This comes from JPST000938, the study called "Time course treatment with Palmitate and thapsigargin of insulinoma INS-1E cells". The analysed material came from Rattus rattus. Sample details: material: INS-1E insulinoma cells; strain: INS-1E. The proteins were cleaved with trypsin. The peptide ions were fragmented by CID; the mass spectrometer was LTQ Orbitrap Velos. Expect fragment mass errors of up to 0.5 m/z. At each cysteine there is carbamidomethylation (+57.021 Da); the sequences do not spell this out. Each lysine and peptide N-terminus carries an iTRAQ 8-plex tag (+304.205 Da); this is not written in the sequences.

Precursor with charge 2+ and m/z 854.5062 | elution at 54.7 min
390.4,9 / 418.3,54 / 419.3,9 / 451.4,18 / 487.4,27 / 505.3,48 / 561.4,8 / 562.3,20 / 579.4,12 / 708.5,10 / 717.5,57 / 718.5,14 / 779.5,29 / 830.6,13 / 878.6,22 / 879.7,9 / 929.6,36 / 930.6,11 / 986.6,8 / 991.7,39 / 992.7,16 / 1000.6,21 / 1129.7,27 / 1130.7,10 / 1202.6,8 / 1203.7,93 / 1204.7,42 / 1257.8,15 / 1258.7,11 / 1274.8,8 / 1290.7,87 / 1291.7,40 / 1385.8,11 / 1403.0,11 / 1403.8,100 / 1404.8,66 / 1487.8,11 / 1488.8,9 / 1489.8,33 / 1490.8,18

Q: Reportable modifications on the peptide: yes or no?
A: No, there is none to report.

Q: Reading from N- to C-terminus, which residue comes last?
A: That is lysine (K).

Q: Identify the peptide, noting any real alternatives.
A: LSPDIVAEQK
P(correct): 99%

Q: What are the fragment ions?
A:
- a_1, 390.4
- b_1, 418.3
- b_1 iso1, 419.3
- y_1, 451.4
- b_2-H2O, 487.4
- b_2, 505.3
- y_2-H2O, 561.4
- y_2-NH3, 562.3
- y_2, 579.4
- y_3, 708.5
- b_4, 717.5
- b_4 iso1, 718.5
- y_4, 779.5
- b_5, 830.6
- y_5, 878.6
- y_5 iso1, 879.7
- b_6, 929.6
- b_6 iso1, 930.6
- y_6, 991.7
- y_6 iso1, 992.7
- b_7, 1000.6
- b_8, 1129.7
- b_8 iso1, 1130.7
- y_8, 1203.7
- y_8 iso1, 1204.7
- b_9, 1257.8
- b_9 iso1, 1258.7
- y_9, 1290.7
- y_9 iso1, 1291.7